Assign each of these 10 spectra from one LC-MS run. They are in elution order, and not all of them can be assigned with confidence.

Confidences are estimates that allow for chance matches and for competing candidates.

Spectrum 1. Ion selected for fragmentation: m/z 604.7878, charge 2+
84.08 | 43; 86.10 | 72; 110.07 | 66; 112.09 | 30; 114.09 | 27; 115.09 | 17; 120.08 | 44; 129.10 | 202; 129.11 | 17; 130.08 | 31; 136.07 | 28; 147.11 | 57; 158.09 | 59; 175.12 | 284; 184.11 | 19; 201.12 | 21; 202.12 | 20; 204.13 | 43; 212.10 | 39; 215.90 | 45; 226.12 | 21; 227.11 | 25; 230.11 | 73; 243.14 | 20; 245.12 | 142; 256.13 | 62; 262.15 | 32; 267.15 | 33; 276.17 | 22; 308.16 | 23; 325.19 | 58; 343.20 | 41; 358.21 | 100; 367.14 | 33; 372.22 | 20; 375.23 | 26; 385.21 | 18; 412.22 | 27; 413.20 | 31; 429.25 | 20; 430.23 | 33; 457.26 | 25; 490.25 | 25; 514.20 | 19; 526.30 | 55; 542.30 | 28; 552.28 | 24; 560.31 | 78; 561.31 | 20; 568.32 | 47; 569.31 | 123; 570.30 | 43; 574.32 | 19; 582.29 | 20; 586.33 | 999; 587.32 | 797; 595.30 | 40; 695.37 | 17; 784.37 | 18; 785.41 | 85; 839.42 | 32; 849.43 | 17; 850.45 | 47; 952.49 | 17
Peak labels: 147.11: y1 +K, 204.13: y2 +G, 582.29: y5 +YTN, 695.37: y6 +L, 490.25: y8^2+ +HF, 367.14: b3 +[Carbamidomethyl]-GDH, 514.20: b4 +F, 129.10: y1-H2O, 130.08: y1-NH3, 84.08: K-NH3 immonium, 86.10: L/I immonium, 110.07: H immonium, 120.08: F immonium, 136.07: Y immonium
Peptide: [Carbamidomethyl]-GDHFLYTNGK
Estimated confidence: 0.20
Other candidates: GD[Carbamidomethyl]HFLYTNGK [0.15]
These differ only in where the modification sits.
Observed mass: 1207.561 Da

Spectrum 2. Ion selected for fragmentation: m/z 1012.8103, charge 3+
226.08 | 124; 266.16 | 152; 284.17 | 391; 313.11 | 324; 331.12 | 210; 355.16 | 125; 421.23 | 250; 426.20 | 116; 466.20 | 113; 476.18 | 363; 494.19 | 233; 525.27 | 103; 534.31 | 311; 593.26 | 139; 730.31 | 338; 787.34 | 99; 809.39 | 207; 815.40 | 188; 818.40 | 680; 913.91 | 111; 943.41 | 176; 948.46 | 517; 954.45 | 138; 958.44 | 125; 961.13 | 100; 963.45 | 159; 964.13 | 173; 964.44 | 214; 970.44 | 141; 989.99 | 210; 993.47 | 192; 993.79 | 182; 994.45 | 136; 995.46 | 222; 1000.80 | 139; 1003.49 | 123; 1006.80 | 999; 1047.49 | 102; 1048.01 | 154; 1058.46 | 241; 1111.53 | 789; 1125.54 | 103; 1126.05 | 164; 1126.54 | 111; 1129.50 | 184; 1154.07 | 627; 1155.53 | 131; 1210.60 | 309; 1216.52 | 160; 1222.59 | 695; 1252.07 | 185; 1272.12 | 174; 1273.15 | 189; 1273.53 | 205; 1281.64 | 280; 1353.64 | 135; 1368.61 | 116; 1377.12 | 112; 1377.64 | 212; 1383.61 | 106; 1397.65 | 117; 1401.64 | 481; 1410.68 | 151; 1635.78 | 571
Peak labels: 284.17: y2 +HK, 421.23: y3 +H, 534.31: y4 +I, 948.46: y8, 1111.53: y9 +Y, 1210.60: y10 +V, 1281.64: y11 +A, 1410.68: y12 +E, 1635.78: y14 +PQ, 818.40: y14^2+, 989.99: y18^2+, 1125.54: y21^2+ +GVD, 1154.07: y22^2+ +G, 1222.59: y23^2+ +H, 1272.12: y24^2+ +V, 1353.64: y25^2+ +Y, 331.12: b3 +[Acetyl]-NSS, 494.19: b4 +Y, 593.26: b5 +V, 730.31: b6 +H, 787.34: b7 +G, 943.41: b9 +GV, 1058.46: b10 +D, 1129.50: b11 +A, 1216.52: b12 +S, 1273.53: b13 +G, 1401.64: b14 +K, 913.91: b18^2+, 963.45: b19^2+ +V, 1252.07: b24^2+, 1377.12: b26^2+ +IH, 266.16: y2-H2O, 809.39: y14-H2O^2+, 226.08: b2-H2O, 313.11: b3-H2O, 476.18: b4-H2O, 1383.61: b14-H2O, 954.45: b19-H2O^2+, 1368.61: b26-NH3^2+, 1006.80: precursor-H2O^3+, 355.16: int(PQE), 426.20: int(PQEA), 525.27: int(PQEAV)
Peptide: [Acetyl]-NSSYVHGGVDASGKPQEAVYGQNDIHHK
Estimated confidence: 0.85
Chemical formula: C130H194N40O45
Mass error: -1.0 ppm
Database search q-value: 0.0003
Organism: Mus musculus
Observed mass: 3035.409 Da
Stretches of unproven order: N1-S3, G8-V9, P15-Q16, G21-D24, H27-K28

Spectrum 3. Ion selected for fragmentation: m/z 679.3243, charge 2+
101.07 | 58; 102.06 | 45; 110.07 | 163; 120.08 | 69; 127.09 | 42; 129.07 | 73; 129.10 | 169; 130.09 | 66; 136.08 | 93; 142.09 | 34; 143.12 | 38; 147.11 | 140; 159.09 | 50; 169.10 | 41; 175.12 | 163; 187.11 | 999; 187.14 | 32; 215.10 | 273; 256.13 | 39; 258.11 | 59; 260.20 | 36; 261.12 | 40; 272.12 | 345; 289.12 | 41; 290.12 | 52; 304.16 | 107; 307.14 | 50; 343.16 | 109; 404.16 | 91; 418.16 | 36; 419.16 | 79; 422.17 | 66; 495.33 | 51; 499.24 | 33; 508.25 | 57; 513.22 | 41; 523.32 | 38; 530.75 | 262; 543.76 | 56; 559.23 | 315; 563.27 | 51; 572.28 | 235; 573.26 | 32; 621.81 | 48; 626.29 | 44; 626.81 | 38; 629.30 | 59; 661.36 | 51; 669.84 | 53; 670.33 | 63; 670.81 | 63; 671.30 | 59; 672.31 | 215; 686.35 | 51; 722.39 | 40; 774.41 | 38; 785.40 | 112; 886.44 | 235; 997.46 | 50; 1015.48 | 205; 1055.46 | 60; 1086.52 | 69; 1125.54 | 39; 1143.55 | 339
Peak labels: 147.11: y1 +K, 307.14: y2 +C[Carbamidomethyl], 422.17: y3 +S[Formyl], 559.23: y4 +H, 672.31: y5 +L, 785.40: y6 +L, 886.44: y7 +T, 1015.48: y8 +E, 508.25: y8^2+, 1086.52: y9 +A, 543.76: y9^2+, 1143.55: y10 +G, 572.28: y10^2+, 621.81: y11^2+ +V, 215.10: b2 +DV, 272.12: b3 +G, 343.16: b4 +A, 573.26: b6 +ET, 129.10: y1-H2O, 130.09: y1-NH3, 404.16: y3-H2O, 499.24: y8-H2O^2+, 1125.54: y10-H2O, 563.27: y10-H2O^2+, 187.11: a2, 670.81: precursor-NH3^2+, 101.07: int(GA-CO), 129.07: int(GA), 258.11: int(GAE), 102.06: E immonium, 110.07: H immonium
Peptide: DVGAETLLHS[Formyl]C[Carbamidomethyl]K
Estimated confidence: 0.90
Chemical formula: C56H92N16O21S
Mass error: -0.2 ppm
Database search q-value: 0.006
Organism: Mus musculus
Observed mass: 1356.634 Da
Stretches of unproven order: none

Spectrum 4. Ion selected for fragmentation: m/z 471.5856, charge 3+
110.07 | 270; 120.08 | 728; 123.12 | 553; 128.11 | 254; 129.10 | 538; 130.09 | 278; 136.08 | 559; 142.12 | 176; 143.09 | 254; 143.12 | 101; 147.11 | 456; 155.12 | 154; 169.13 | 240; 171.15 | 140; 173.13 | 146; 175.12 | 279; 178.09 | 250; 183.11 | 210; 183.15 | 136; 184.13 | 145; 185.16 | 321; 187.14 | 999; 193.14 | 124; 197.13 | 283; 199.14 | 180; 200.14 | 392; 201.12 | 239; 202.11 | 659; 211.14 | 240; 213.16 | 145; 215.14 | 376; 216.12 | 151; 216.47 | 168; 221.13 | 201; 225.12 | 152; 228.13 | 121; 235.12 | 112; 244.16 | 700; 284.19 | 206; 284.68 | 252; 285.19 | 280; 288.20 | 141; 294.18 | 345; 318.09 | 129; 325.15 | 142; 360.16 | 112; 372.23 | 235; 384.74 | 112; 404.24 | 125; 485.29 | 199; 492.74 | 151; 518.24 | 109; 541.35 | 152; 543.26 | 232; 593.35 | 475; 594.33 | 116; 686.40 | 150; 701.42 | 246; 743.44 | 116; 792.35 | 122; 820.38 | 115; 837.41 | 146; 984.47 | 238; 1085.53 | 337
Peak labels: 147.11: y1 +K, 294.18: y2 +F, 594.33: y4 +KD[Carbamidomethyl], 837.41: y6 +QD, 984.47: y7 +F, 492.74: y7^2+, 1085.53: y8 +T, 543.26: y8^2+, 215.14: b2 +IT, 129.10: y1-H2O, 130.09: y1-NH3, 820.38: y6-NH3, 197.13: b2-H2O, 187.14: a2, 120.08: F immonium
Peptide: ITITFQDKD[Carbamidomethyl]FK
Estimated confidence: 0.50
Other candidates: ITITFQDK[Carbamidomethyl]DFK [0.25]
These differ only in where the modification sits.
Observed mass: 1411.735 Da

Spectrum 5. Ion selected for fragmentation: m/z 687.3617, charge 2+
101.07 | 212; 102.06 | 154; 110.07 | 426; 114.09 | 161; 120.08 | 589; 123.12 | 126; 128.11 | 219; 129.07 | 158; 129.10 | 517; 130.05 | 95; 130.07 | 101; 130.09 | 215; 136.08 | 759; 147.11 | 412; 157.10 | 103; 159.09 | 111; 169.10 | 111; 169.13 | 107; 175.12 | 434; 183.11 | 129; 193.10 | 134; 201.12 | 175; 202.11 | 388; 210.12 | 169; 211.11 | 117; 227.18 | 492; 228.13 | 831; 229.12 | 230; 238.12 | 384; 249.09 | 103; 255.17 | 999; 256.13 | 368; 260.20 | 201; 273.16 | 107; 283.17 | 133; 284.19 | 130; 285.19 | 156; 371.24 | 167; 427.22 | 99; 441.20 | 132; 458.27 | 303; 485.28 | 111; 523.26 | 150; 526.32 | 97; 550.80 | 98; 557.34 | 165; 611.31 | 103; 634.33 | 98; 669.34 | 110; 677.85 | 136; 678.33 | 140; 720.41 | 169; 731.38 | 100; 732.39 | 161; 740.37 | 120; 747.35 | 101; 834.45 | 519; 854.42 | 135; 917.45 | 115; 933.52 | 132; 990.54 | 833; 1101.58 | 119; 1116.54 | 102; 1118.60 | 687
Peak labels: 175.12: y1 +R, 371.24: y3 +PV, 458.27: y4 +S, 557.34: y5 +V, 720.41: y6 +Y, 834.45: y7 +N, 933.52: y8 +V, 990.54: y9 +G, 1118.60: y10 +Q, 256.13: b2 +[Acetyl]-NV, 441.20: b4 +QG, 1101.58: y10-NH3, 550.80: y10-H2O^2+, 238.12: b2-H2O, 129.07: a1, 228.13: a2, 129.10: int(GV-CO), 157.10: int(GV), 101.07: Q immonium, 136.08: Y immonium
Peptide: [Acetyl]-NVQGVNYVSPVR
Estimated confidence: 0.80
Observed mass: 1372.709 Da

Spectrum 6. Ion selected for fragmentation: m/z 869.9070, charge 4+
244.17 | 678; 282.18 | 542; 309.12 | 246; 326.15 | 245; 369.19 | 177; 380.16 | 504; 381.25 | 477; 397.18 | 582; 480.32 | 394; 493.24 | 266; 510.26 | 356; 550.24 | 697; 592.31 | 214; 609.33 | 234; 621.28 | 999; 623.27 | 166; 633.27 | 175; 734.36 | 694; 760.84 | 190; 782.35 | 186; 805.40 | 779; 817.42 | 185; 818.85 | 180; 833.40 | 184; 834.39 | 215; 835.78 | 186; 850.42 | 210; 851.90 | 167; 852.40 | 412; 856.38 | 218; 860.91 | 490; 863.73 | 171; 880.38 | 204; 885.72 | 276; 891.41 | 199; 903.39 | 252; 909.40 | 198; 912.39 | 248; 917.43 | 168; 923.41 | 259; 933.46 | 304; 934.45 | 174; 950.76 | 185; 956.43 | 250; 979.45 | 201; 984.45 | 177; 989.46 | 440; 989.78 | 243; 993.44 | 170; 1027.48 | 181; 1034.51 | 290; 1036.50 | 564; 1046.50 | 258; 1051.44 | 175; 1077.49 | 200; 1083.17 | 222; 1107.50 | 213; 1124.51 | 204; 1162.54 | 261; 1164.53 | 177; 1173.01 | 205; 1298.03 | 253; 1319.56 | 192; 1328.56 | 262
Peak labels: 550.24: y4, 621.28: y5 +A, 734.36: y6 +L, 805.40: y7 +A, 933.46: y8 +Q, 1034.51: y9 +T, 1162.54: y11 +GA, 1328.56: y24^2+, 989.78: y27^3+ +VVI, 1027.48: y28^3+ +I, 326.15: b3 +NNP, 397.18: b4 +A, 510.26: b5 +I, 609.33: b6 +V, 1319.56: y24-H2O^2+, 309.12: b3-NH3, 380.16: b4-NH3, 493.24: b5-NH3, 592.31: b6-NH3, 369.19: a4, 282.18: int(PAI), 381.25: int(PAIV), 480.32: int(PAIVV)
Peptide: NNPAIVVIGNNGQINYDHQNDGATQALASC[Carbamidomethyl]QR with an aluminium ion in place of three protons (+23.958 Da); the site is not settled
Estimated confidence: 0.40
Observed mass: 3475.599 Da

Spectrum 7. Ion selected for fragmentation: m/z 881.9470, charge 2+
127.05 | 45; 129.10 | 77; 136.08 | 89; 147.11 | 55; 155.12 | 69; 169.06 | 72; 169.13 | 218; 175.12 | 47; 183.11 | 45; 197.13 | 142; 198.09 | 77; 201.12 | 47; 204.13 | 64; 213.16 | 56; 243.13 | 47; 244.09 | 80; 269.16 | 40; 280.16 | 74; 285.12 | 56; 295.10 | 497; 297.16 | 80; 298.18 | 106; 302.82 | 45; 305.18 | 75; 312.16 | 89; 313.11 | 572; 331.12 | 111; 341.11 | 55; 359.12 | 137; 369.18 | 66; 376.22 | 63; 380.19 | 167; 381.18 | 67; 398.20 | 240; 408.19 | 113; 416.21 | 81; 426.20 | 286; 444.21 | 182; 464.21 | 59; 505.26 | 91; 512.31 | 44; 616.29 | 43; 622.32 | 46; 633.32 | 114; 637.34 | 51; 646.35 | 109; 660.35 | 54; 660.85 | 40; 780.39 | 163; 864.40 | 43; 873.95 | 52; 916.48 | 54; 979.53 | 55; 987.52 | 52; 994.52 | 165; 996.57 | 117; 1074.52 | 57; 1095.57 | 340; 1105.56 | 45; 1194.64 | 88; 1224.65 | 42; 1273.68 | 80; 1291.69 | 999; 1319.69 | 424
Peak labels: -
Peptide: no reliable match
Observed mass: 1761.879 Da

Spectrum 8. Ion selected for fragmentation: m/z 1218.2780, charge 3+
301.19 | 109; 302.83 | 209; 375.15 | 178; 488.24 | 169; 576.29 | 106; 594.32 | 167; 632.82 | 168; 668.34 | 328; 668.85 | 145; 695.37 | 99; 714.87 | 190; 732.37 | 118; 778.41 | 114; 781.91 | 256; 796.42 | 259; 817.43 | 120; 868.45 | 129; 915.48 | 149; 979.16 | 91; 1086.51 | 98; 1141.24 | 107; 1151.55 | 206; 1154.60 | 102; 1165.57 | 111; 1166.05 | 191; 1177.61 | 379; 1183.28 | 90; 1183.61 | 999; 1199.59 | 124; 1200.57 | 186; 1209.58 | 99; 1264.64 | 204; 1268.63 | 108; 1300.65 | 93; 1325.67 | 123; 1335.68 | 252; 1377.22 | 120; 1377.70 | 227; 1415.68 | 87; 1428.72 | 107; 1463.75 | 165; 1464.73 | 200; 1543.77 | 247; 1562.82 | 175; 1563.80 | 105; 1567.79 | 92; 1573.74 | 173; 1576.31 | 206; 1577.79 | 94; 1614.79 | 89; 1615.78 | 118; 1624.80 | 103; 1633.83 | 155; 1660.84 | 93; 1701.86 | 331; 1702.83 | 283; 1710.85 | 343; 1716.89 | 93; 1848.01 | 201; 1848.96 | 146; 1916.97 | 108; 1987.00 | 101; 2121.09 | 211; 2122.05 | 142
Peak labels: 732.37: y7, 1463.75: y13, 1562.82: y14 +V, 781.91: y14^2+, 1633.83: y15 +A, 817.43: y15^2+, 1183.61: y22^2+, 375.15: b4, 1716.89: y32-H2O^2+, 1200.57: b23-NH3^2+, 1543.77: b29-H2O^2+
Peptide: Q[Deamidated]ASSQKPAWKDGSTATC[Carbamidomethyl]VLAVDNILYIANLGDSR selected as M+2
Estimated confidence: 0.15
Other candidates: QASSQKPAWKDGSTATC[Carbamidomethyl]VLAVDN[Deamidated]ILYIANLGDSR selected as M+2 [0.10]
Observed mass: 3651.812 Da (M+2 peak)

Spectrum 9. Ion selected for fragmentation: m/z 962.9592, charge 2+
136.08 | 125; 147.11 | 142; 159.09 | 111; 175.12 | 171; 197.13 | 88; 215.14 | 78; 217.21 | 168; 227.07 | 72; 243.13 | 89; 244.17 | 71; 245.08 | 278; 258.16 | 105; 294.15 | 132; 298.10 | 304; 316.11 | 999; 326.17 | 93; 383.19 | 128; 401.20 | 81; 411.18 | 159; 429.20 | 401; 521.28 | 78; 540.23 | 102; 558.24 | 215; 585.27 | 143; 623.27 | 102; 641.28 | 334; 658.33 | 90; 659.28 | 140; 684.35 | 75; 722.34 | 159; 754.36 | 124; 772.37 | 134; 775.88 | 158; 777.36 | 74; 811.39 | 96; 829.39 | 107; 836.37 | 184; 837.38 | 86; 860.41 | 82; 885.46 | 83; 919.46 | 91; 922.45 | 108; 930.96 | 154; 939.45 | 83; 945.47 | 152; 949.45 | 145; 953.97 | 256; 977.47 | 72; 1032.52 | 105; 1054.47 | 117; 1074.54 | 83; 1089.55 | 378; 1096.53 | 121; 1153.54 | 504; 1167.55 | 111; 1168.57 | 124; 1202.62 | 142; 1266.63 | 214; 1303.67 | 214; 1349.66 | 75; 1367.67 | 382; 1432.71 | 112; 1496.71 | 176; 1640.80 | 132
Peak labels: 147.11: y1 +K, 294.15: y2 +M[Oxidation], 585.27: y4 +YQ, 722.34: y5 +H, 836.37: y6 +N, 949.45: y7 +L, 1096.53: y8 +F, 1153.54: y9 +G, 1266.63: y10 +L, 1367.67: y11 +T, 684.35: y11^2+, 1496.71: y12 +E, 245.08: b2 +[Acetyl]-SD, 316.11: b3 +A, 429.20: b4 +L, 558.24: b5 +E, 659.28: b6 +T, 772.37: b7 +L, 829.39: b8 +G, 1089.55: b10 +FL, 521.28: y4-CH4SO, 658.33: y5-CH4SO, 885.46: y7-CH4SO, 1303.67: y11-CH4SO, 1349.66: y11-H2O, 1432.71: y12-CH4SO, 227.07: b2-H2O, 298.10: b3-H2O, 411.18: b4-H2O, 540.23: b5-H2O, 641.28: b6-H2O, 754.36: b7-H2O, 811.39: b8-H2O, 401.20: a4, 930.96: precursor-CH4SO^2+, 953.97: precursor-H2O^2+, 197.13: int(TL-H2O), 215.14: int(TL), 243.13: int(LE), 136.08: Y immonium
Peptide: [Acetyl]-SDALETLGFLNHYQM[Oxidation]K
Estimated confidence: 0.85
Chemical formula: C85H129N21O28S
Mass error: +0.1 ppm
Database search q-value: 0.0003
Organism: Mus musculus
Observed mass: 1923.904 Da
Stretches of unproven order: S1-D2, Y13-Q14

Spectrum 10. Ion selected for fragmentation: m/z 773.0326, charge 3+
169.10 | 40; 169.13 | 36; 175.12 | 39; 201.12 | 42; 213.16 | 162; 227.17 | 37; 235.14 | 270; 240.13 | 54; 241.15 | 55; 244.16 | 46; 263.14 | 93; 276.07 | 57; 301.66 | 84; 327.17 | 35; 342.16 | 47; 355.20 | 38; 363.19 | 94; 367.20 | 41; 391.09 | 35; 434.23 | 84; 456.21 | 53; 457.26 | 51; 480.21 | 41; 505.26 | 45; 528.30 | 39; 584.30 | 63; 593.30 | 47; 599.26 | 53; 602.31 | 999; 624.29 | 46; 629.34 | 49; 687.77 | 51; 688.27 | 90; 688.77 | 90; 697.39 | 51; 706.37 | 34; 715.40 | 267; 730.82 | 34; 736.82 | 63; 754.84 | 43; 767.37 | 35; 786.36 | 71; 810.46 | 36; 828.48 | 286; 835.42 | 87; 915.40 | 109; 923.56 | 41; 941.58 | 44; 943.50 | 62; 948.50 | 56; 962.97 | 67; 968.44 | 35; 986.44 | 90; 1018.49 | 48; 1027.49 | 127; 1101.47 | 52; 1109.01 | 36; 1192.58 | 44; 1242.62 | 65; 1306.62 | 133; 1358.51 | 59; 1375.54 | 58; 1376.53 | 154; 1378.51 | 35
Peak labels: 363.19: y3 +SEK, 434.23: y4 +A, 505.26: y5 +A, 602.31: y6 +P, 301.66: y6^2+, 715.40: y7 +I, 828.48: y8 +L, 263.14: b2 +VY, 786.36: b7, 915.40: b8 +E, 986.44: b9 +A, 1101.47: b10 +D, 1376.53: b12 +C[Carbamidomethyl]D, 584.30: y6-H2O, 697.39: y7-H2O, 810.46: y8-H2O, 923.56: y9-H2O, 968.44: b9-H2O, 1358.51: b12-H2O, 235.14: a2, 169.10: int(PA), 201.12: int(SI), 227.17: int(IL), 240.13: int(PAA), 276.07: int(DC[Carbamidomethyl]), 327.17: int(PAAS), 391.09: int(DC[Carbamidomethyl]D), 456.21: int(PAASE)
Peptide: VYEGSILEADC[Carbamidomethyl]DILIPAASEK and an aluminium ion in place of three protons (+23.958 Da), position not fixed by the fragments
Estimated confidence: 0.90
Organism: Mus musculus
Observed mass: 2316.076 Da

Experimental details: Species of origin: Mus musculus. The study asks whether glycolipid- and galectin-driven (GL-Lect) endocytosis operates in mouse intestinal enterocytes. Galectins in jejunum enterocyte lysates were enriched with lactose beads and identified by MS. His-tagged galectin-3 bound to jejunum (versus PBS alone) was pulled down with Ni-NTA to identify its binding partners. Recorded for this sample: strain: C57BL/6; material: jejunum enterocytes. The proteins were cleaved with trypsin. Dissociation method: HCD.